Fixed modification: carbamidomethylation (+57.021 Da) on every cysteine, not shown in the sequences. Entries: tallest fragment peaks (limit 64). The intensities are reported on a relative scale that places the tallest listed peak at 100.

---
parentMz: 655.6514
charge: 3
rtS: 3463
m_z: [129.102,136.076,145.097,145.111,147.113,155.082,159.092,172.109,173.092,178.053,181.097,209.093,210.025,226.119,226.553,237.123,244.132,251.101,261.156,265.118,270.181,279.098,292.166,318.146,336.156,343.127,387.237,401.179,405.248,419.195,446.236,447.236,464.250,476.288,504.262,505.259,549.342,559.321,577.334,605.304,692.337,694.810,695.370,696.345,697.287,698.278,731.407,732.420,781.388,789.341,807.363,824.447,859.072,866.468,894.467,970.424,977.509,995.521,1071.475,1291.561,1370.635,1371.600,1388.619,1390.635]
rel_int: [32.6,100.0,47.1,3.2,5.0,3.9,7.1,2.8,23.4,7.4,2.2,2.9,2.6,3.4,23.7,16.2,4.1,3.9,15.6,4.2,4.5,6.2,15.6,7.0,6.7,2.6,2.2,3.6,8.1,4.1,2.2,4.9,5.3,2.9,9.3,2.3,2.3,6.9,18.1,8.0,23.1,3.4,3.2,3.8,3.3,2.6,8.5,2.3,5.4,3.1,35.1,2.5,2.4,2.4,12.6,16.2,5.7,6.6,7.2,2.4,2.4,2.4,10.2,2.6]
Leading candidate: TAYKIPGYTYDSTGWNK
Estimated confidence: 99%
Modifications: none
Calculated mass: 1963.9316 Da
Error: +0.4 ppm
Cleavages seen: 15 of 16
Precursor neutral mass: 1963.932 Da
Order not fixed by the main ion series: T1-A2
Ion assignments:
  147.113 y1
  261.156 y2
  447.236 y3
  504.262 y4
  605.304 y5
  692.337 y6
  807.363 y7
  970.424 y8
  1071.475 y9
  1291.561 y11
  1388.619 y12
  694.810 y12++
  173.092 b2
  336.156 b3
  464.250 b4
  577.334 b5
  731.407 b7
  894.467 b8
  995.521 b9
  129.102 y1-H2O
  244.132 y2-NH3
  155.082 b2-H2O
  318.146 b3-H2O
  446.236 b4-H2O
  559.321 b5-H2O
  977.509 b9-H2O
  145.097 a2
  549.342 a5
  237.123 int(YT-CO)
  251.101 int(YD-CO)
  265.118 int(YT)
  279.098 int(YD)
  292.166 int(YK)
  405.248 int(YKI)
  419.195 int(PGYT)
  476.288 int(AYKI)
  697.287 int(PGYTYD)
  136.076 Y immonium
  159.092 W immonium

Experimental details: Biological source: Fervidobacterium islandicum. Conditions of this sample: strain: H-21; genome: CP126499. Digestion enzyme: trypsin. Instrument for these spectra: Orbitrap Exploris 480.